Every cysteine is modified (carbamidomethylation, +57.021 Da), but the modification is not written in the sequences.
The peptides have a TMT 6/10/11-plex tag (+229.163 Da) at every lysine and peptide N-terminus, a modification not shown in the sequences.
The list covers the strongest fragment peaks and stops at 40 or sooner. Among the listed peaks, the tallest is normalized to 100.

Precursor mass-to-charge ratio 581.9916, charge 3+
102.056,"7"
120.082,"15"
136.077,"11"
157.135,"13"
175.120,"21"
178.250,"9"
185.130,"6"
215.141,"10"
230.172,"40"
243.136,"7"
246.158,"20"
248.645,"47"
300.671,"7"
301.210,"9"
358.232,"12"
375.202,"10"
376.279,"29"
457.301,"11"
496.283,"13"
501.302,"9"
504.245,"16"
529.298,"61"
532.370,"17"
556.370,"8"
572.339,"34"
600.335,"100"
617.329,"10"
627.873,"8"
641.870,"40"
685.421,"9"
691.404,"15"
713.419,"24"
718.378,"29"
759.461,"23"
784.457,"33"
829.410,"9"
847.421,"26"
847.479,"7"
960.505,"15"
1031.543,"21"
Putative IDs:
1. AGGNAIAIETLEEAR (very strong, 99%)
Modified residues: only the fixed ones; Elemental formula: C71[13C]4H127N20[15N]O26; Matched intensity: 68%; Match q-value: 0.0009; Protein match: 4-hydroxy-3-methylbut-2-enyl diphosphate reductase (ispH, B8G2Q3); Position in protein: 131-145; Organism: Desulfitobacterium hafniense; Observed mass: 1742.953 Da; Cleavage: one end was not made by the enzyme; Stretches of unproven order: G3-N4
Assignments: 175.120 = y1, 246.158 = y2, 375.202 = y3, 504.245 = y4, 617.329 = y5, 718.378 = y6, 847.421 = y7, 960.505 = y8, 1031.543 = y9, 301.210 = b1, 358.232 = b2, 529.298 = b4, 600.335 = b5, 713.419 = b6, 784.457 = b7, 829.410 = y7-H2O, 501.302 = a4, 572.339 = a5, 685.421 = a6, 157.135 = internal AI-CO, 185.130 = internal AI, 215.141 = internal TL, 243.136 = internal IE, 102.056 = imm E, 230.172 = cleaved tag

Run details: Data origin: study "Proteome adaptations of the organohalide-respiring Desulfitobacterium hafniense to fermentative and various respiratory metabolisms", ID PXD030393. Material from Desulfitobacterium hafniense DCB-2 was analysed. Sample details: strain: DCB-2; material: cells; extract: OFF-Gel peptide fraction; fraction: 01. Digestion was done with trypsin. Acquisition: HCD on Orbitrap Fusion Lumos.